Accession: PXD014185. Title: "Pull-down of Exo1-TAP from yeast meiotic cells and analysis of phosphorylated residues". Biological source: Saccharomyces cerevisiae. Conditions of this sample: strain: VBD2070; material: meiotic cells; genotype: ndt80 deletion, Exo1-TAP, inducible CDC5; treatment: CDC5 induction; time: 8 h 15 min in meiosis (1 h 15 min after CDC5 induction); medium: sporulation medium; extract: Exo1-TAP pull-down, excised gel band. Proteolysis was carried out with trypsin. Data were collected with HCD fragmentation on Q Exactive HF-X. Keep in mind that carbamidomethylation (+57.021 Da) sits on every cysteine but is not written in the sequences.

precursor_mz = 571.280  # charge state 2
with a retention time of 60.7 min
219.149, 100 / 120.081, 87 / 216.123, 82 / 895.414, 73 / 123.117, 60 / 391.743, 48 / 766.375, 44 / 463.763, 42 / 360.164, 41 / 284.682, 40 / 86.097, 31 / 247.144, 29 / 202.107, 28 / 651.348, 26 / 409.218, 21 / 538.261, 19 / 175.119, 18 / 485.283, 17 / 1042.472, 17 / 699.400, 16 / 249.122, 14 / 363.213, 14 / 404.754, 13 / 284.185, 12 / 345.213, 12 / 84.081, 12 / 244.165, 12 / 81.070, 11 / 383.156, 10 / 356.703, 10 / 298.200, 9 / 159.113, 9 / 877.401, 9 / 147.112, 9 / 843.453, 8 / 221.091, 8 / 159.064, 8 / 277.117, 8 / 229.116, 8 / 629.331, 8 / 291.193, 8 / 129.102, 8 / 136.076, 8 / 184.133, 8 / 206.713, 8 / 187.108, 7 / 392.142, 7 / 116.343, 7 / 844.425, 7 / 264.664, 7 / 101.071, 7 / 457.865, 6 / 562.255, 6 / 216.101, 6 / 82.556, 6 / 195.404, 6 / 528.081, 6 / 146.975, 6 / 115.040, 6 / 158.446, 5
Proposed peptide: VFEDIESFR
Probability: 0.99
Next best: n/a
Calculated mass: 1140.5451 Da | Cleavages seen: 7 of 8 | Neutral mass: 1140.545 Da
Fragment assignments:
- y1, 175.119
- y3, 409.218
- y4, 538.261
- y5, 651.348
- y6, 766.375
- y7, 895.414
- y8, 1042.472
- b2, 247.144
- y7-18, 877.401
- a2, 219.149
- internal-DI, 229.116
- internal-FE-28, 249.122
- internal-FE, 277.117
- internal-FED, 392.142
- imm L/I, 86.097
- imm F, 120.081